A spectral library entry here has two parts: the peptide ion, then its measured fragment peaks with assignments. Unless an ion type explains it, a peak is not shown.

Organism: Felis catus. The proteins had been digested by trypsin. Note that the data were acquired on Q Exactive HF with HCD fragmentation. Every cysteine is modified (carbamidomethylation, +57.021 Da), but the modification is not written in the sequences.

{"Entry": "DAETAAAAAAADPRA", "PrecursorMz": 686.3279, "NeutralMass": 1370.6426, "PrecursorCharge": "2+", "x": [102.0554,159.0768,187.0715,214.1179,226.1186,244.1299,258.1082,284.1240,285.1558,302.1357,316.1141,329.1464,355.1615,417.1637,470.1870,488.1999,529.2735,541.2258,559.2363,600.3124,612.2686,630.2714,671.3486,701.3181,742.3869,813.4243,884.4593], "rel": [29,78,100,15,15,15,23,36,13,18,49,20,25,18,40,15,14,21,20,28,16,14,53,13,52,49,58], "label": ["imm E","a2","b2","int. AAA","int. TAA-H2O","int. TAA","int. AAD","int. ADP","int. AAAA","int. AET","b3","int. AAAD","int. AADP","b4","b5-H2O","b5","y5","b6-H2O","b6","y6","b7-H2O","b7","y7","b8","y8","y9","y10"]}
Probability correct: 0.99